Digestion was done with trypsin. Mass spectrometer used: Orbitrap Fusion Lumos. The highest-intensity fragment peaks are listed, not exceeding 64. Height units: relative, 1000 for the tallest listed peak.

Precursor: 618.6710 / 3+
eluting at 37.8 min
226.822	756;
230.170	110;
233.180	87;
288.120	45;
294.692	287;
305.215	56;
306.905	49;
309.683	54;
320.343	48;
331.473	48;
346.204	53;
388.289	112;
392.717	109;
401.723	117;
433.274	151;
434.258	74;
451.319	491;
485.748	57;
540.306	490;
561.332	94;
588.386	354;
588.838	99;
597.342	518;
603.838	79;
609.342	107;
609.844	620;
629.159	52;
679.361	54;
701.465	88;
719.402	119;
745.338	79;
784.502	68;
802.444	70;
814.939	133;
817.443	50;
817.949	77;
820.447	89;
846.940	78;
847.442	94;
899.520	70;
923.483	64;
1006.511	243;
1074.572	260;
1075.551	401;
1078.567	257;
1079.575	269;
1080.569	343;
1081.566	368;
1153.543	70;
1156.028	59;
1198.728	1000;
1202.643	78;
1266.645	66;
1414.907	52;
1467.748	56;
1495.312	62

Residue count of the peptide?
11 amino acid residues.

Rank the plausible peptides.
[TMTpro]-QQGTTADM[Oxidation]IHK[TMTpro] 0.99

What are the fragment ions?
y1 451.319; y2 588.386; y2++ 294.692; y3 701.465; b1 433.274; b2 561.332; b4 719.402; b5 820.447; b7 1006.511; b8 1153.543; b9 1266.645; y4-CH4SO 784.502; b5-H2O 802.444; p-CH4SO+++ 597.342; internal TAD 288.120; whole tag 305.215